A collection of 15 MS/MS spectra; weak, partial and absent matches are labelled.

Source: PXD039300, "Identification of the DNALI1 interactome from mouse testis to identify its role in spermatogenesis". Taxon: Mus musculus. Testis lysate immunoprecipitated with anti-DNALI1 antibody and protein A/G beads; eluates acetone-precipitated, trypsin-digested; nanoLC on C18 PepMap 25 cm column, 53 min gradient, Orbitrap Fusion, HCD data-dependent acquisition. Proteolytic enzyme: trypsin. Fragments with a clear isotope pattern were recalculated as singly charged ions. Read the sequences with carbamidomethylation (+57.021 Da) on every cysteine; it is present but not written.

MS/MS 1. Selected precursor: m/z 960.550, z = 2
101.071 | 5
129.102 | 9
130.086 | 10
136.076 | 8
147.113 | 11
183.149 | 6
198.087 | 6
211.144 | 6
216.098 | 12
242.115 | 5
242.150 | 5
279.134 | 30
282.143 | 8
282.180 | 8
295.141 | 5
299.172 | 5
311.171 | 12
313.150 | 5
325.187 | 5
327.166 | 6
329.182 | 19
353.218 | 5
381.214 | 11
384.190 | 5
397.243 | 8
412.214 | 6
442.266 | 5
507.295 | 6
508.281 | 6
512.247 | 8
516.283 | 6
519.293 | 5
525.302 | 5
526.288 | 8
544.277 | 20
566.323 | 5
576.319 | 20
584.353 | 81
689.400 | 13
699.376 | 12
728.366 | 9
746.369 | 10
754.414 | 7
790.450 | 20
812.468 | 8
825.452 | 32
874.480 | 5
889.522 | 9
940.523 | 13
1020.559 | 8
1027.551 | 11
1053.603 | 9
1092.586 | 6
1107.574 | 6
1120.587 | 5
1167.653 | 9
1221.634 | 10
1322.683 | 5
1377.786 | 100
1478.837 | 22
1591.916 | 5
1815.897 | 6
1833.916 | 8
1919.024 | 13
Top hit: no confident match

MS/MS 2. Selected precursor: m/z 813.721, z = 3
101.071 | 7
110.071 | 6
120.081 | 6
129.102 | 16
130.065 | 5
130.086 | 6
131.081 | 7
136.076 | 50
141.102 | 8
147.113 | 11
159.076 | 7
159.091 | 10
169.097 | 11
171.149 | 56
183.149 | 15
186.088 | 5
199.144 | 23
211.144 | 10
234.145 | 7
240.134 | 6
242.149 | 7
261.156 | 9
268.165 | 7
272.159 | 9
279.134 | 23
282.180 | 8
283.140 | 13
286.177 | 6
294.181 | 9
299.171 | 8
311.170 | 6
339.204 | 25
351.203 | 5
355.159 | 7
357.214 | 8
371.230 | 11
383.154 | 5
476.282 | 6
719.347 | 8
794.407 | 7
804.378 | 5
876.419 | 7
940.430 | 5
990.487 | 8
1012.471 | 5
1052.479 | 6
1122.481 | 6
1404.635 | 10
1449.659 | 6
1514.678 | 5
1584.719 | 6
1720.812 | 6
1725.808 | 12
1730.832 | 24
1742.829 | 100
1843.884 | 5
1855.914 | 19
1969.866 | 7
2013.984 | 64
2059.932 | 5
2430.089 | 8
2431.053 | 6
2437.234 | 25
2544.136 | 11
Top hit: unidentified

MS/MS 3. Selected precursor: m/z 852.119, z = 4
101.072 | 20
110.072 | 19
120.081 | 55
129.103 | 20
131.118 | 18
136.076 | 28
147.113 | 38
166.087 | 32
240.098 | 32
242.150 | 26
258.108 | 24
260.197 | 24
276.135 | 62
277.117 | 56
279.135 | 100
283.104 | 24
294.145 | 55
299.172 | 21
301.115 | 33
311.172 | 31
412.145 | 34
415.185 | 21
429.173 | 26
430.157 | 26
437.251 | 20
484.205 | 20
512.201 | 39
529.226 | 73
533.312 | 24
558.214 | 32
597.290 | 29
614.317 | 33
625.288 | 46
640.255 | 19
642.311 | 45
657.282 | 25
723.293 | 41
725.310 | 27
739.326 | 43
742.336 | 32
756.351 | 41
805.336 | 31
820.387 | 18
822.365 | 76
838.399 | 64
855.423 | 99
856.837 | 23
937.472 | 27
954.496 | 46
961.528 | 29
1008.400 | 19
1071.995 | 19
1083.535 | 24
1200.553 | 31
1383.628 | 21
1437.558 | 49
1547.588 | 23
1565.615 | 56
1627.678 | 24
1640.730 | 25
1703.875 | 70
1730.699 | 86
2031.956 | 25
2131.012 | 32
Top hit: none found

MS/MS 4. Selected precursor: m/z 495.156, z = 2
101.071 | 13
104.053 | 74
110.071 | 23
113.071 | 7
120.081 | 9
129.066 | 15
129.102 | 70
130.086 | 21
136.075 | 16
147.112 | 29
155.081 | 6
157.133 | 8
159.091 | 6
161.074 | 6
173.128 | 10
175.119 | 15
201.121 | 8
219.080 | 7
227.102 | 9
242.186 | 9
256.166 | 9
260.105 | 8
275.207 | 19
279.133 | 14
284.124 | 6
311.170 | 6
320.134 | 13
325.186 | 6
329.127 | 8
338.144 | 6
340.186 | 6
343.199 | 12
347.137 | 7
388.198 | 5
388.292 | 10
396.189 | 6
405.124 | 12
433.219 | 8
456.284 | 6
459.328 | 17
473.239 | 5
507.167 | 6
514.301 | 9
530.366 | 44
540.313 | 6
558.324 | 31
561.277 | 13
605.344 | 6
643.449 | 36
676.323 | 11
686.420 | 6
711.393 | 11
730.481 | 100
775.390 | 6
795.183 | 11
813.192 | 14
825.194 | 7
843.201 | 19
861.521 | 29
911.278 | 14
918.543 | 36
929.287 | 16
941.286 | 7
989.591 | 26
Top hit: not identified

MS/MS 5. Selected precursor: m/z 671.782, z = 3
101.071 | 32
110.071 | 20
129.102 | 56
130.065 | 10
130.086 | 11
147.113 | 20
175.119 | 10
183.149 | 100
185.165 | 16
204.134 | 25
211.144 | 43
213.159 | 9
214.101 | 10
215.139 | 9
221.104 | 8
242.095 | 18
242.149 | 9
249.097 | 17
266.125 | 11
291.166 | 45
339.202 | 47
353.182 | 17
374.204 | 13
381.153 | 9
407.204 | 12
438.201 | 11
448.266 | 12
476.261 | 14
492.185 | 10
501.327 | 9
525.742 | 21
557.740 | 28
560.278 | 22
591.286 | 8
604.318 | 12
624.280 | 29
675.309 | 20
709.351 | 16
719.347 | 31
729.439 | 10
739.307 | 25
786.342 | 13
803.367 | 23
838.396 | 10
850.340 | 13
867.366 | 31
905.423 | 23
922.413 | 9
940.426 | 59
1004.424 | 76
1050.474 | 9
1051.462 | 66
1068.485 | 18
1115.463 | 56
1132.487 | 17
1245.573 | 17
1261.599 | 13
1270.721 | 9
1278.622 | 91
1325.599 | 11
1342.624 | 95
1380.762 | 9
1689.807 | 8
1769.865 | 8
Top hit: none found

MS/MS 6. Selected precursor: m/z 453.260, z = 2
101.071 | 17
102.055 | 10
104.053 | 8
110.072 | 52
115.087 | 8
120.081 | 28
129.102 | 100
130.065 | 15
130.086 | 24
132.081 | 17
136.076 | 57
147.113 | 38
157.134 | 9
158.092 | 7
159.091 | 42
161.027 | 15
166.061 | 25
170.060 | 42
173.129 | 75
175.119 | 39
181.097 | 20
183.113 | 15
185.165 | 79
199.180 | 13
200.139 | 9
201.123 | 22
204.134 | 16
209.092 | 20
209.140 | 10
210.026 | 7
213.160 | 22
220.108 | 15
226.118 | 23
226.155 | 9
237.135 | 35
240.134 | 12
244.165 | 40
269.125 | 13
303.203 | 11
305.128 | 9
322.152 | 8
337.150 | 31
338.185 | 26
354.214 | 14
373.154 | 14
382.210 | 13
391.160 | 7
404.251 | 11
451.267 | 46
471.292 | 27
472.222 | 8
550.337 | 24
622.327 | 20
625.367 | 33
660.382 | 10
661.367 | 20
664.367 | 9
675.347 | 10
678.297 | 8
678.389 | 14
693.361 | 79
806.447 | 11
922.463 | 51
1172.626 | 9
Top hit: VIASMTVGK, probability 80%; VIAAM[Oxidation]TVGK, probability 15%
More than one peptide fits the precursor and some of the fragments.
Fragment assignments for the first candidate:
ion	m/z
y1-H2O	129.10
a2	185.17
y7	693.36
y1	147.11
y1-NH3	130.09
b2	213.16
y6	622.33
y2	204.13
y3	303.20
y4	404.25
y8	806.45
y7-H2O	675.35
imm M	104.05

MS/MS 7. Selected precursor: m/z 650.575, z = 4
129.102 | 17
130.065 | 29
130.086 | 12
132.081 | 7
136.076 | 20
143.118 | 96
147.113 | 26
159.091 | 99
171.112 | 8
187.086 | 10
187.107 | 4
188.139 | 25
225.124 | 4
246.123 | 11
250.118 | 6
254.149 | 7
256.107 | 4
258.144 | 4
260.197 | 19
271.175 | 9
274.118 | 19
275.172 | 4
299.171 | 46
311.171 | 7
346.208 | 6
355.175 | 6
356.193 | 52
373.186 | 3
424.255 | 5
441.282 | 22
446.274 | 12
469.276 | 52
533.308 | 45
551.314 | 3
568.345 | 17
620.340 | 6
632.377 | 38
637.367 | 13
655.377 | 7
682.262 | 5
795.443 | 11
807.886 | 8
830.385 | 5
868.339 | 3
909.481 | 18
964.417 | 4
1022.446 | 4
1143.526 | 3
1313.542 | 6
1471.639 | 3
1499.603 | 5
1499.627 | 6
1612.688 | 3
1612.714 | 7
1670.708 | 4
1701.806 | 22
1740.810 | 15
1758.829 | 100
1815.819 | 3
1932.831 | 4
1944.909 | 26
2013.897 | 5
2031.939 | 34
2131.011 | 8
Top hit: unidentified

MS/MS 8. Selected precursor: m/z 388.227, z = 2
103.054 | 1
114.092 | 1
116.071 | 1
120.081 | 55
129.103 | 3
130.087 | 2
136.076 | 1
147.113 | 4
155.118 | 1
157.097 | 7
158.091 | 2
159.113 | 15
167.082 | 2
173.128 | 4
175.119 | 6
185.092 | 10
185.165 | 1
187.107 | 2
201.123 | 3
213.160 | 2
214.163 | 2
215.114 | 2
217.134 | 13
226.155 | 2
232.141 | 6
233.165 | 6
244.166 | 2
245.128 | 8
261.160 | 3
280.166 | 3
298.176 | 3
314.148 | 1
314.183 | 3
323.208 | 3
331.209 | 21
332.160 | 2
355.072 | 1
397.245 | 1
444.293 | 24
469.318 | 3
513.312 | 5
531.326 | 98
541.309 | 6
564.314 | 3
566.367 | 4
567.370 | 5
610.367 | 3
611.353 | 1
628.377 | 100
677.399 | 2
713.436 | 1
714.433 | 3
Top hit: MLSLVGR, probability 90%
Bond coverage: 5 of 6 | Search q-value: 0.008 | Order not shown by the fragments: M1-L2
Fragment assignments:
ion	m/z
y5	531.33
y4	444.29
y3	331.21
a2	217.13
b2	245.13
internal-VG	157.10
y2	232.14
y1	175.12
y5-H2O	513.31
internal-LS-CO	173.13
y3-NH3	314.18
internal-VG-CO	129.10
internal-LS	201.12
y2-NH3	215.11
internal-LV	213.16
b3	332.16
y1-NH3	158.09
internal-LV-CO	185.17

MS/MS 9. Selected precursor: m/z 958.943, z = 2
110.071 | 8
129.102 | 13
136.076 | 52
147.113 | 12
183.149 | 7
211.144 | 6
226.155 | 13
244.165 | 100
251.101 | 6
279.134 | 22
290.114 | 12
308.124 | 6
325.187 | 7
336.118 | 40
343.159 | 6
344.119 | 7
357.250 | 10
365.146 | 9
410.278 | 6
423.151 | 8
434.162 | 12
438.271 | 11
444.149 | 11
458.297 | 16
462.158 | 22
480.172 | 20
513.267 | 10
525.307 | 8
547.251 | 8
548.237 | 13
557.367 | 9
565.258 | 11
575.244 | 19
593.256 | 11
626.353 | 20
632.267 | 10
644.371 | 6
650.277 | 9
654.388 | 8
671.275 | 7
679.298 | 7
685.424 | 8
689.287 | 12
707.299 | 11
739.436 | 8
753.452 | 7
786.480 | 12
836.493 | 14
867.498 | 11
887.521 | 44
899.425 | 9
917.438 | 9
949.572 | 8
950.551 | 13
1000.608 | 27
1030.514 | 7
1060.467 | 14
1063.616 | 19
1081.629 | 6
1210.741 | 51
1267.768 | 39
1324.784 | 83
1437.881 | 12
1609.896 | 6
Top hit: no peptide assigned

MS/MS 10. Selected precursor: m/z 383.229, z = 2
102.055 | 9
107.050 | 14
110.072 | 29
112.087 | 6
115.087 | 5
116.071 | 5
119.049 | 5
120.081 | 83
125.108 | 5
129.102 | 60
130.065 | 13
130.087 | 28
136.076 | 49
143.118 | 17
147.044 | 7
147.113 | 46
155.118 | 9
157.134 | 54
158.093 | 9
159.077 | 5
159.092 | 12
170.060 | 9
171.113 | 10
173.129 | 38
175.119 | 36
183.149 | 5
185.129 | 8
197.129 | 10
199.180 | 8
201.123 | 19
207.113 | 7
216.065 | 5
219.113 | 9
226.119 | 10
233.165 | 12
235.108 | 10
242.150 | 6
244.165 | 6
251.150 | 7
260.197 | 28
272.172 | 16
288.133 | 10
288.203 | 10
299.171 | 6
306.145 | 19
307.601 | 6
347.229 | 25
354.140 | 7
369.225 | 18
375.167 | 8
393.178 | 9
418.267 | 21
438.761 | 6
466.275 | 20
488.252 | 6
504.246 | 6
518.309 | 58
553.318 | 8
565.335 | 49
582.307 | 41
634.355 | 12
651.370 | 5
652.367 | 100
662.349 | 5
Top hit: LSFASLK, probability 95%
Bond coverage: 6 of 6 | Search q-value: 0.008 | Order not shown by the fragments: none
Fragment assignments:
ion	m/z
y6	652.37
imm F	120.08
y1-H2O	129.10
y5	565.34
y1	147.11
a2	173.13
y2	260.20
y1-NH3	130.09
y3	347.23
y4	418.27
internal-SFA	306.15
b2	201.12
y6-H2O	634.36
internal-SFA-H2O	288.13
internal-SFAS	393.18
b5-H2O	488.25

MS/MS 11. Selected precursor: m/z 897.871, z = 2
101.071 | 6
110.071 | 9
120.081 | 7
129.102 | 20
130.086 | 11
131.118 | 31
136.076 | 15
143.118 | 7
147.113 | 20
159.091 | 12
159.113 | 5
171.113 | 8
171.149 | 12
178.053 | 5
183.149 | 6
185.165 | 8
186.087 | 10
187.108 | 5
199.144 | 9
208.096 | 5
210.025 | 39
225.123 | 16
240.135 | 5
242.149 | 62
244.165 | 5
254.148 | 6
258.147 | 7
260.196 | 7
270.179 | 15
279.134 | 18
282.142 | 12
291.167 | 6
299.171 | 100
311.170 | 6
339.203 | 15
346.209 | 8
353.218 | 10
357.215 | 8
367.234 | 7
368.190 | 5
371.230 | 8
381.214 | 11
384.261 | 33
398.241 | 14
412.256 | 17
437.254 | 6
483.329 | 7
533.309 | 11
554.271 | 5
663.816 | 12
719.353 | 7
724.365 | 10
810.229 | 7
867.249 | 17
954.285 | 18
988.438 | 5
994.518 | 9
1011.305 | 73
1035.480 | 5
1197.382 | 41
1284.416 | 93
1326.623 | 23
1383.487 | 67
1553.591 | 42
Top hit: unknown

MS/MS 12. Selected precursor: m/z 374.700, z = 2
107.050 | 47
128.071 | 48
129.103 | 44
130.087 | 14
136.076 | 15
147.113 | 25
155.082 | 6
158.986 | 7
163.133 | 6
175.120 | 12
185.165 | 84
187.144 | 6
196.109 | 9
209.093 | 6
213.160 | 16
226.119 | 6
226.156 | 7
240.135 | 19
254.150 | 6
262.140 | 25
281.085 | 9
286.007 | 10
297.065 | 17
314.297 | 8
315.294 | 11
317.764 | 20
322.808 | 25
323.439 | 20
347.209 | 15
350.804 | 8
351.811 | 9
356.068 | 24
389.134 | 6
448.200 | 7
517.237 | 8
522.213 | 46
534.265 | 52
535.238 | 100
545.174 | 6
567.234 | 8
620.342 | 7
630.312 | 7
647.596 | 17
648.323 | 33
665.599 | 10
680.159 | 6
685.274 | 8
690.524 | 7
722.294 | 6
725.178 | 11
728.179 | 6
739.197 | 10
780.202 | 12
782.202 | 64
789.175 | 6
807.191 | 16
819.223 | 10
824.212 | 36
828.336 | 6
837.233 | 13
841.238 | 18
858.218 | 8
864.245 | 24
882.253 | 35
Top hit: VLSGEDK picked at isotope +1, probability 90%
Bond coverage: 5 of 6 | Order not shown by the fragments: G4-E5
Fragment assignments:
ion	m/z
y5	535.24
a2	185.17
y1-H2O	129.10
y6	648.32
y2	262.14
y1	147.11
b2	213.16
y1-NH3	130.09
y4	448.20
y6-H2O	630.31
internal-SGED	389.13

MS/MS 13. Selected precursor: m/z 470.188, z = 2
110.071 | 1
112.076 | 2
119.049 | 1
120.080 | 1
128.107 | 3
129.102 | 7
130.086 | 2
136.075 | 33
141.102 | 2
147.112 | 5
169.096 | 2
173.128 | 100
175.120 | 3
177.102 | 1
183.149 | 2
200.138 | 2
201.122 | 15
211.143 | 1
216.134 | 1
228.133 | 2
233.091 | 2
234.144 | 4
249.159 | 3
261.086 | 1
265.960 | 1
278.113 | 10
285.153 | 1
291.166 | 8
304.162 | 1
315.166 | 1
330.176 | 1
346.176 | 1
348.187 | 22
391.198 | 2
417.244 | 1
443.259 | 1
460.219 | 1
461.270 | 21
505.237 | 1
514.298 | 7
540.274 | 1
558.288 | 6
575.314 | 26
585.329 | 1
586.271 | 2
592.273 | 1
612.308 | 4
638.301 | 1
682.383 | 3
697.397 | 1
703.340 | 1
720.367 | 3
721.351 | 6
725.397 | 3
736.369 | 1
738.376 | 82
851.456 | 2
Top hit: unknown

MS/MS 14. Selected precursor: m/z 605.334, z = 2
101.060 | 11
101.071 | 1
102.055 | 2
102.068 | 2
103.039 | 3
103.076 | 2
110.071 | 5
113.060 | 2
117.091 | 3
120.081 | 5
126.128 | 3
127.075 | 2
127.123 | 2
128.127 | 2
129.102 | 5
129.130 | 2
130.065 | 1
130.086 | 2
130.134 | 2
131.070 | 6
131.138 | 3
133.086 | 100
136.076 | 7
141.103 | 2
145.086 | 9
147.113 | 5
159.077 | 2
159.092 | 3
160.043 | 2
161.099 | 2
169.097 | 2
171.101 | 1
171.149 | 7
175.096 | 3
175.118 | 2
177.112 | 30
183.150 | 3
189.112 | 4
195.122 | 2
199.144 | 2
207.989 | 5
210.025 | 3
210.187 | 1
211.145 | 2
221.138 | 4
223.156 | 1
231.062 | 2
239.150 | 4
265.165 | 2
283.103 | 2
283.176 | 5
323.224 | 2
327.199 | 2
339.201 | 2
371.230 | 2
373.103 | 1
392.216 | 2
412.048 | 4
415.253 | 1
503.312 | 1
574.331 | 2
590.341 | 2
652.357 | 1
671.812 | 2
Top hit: not identified

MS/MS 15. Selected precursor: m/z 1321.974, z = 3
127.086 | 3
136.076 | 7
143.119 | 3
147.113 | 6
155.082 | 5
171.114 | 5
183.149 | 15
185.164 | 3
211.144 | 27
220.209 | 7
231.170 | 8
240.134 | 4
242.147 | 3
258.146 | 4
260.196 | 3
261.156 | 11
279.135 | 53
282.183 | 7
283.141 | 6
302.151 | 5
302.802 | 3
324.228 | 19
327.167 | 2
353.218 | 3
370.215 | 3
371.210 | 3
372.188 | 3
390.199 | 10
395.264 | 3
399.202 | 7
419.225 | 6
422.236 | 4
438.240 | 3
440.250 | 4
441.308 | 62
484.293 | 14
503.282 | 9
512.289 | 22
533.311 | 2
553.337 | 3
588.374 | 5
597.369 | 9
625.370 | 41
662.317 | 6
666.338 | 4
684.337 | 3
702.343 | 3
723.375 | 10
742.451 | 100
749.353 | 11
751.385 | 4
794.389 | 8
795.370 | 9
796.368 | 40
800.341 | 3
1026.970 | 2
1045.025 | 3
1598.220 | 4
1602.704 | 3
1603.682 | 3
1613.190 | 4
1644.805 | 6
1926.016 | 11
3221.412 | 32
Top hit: unknown